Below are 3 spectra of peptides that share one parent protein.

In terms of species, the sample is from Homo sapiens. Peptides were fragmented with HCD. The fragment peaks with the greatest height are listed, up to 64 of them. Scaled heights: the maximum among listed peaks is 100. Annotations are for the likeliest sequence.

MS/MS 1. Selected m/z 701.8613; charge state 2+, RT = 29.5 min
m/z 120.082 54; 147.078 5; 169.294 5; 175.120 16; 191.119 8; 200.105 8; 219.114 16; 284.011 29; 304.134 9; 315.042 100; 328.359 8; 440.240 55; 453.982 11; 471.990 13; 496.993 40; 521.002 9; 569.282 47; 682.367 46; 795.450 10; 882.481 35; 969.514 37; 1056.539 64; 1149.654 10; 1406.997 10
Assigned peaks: {"175.120": "y1 +R", "440.240": "y3 +HQ", "569.282": "y4 +E", "682.367": "y5 +I", "795.450": "y6 +L", "882.481": "y7 +S", "969.514": "y8 +S", "1056.539": "y9 +S", "219.114": "b2 +FA", "191.119": "a2", "200.105": "int(AQ)", "120.082": "immonium F"}
Peptide candidates:
* FAQSSSLIEHQR (99%)

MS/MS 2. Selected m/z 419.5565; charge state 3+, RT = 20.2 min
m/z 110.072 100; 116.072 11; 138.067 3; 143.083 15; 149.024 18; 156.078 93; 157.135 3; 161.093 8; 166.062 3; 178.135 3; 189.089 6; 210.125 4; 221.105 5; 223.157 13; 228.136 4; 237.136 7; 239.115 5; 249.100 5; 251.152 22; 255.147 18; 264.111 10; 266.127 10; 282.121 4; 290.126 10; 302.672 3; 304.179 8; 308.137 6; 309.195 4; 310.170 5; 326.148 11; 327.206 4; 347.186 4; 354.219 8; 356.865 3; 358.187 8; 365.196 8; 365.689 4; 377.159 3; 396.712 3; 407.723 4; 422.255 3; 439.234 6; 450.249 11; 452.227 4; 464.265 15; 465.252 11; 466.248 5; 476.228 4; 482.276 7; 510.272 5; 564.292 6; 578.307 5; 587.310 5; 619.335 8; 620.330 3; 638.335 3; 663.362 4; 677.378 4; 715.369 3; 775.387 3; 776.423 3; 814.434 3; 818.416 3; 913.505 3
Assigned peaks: {"156.078": "y1 +H", "255.147": "y2 +V", "354.219": "y3 +V", "482.276": "y4 +Q", "619.335": "y5 +H", "310.170": "y5^2", "356.865": "y9^3", "189.089": "b2 +ST", "326.148": "b3 +H", "439.234": "b4 +L", "510.272": "b5 +A", "638.335": "b6 +Q", "775.387": "b7 +H", "452.227": "b8^2 +Q", "138.067": "y1-18", "237.136": "y2-18", "464.265": "y4-18", "465.252": "y4-17", "365.689": "y6-17^2", "308.137": "b3-18", "161.093": "a2", "221.105": "int(TH-18)", "223.157": "int(HL-28)", "228.136": "int(QV)", "239.115": "int(TH)", "251.152": "int(HL)", "266.127": "int(QH)", "327.206": "int(QVV)", "365.196": "int(HQV)", "450.249": "int(HLAQ)", "110.072": "immonium H"}
Peptide candidates:
* STHLAQHQVVH (99%)

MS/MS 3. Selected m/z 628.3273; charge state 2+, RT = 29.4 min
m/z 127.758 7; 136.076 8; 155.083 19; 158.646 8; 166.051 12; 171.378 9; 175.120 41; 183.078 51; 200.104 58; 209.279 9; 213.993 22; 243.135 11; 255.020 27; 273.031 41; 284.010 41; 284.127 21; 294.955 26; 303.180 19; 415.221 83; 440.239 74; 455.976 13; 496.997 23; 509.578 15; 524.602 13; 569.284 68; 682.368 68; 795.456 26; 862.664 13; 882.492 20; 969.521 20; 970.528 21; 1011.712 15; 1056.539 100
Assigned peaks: {"175.120": "y1 +R", "303.180": "y2 +Q", "440.239": "y3 +H", "569.284": "y4 +E", "682.368": "y5 +I", "795.456": "y6 +L", "882.492": "y7 +S", "969.521": "y8 +S", "1056.539": "y9 +S", "200.104": "b2 +AQ", "183.078": "b2-17", "243.135": "int(IE)", "970.528": "y8+i"}
Peptide candidates:
* AQSSSLIEHQR (99%)

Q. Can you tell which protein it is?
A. Zinc finger and SCAN domain-containing protein 22 (ZSCAN22, P10073).

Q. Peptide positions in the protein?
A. STHLAQHQVVH (308-318), FAQSSSLIEHQR (445-456), AQSSSLIEHQR (446-456).

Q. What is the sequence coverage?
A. covered=23; length=491 residues; coverage=5%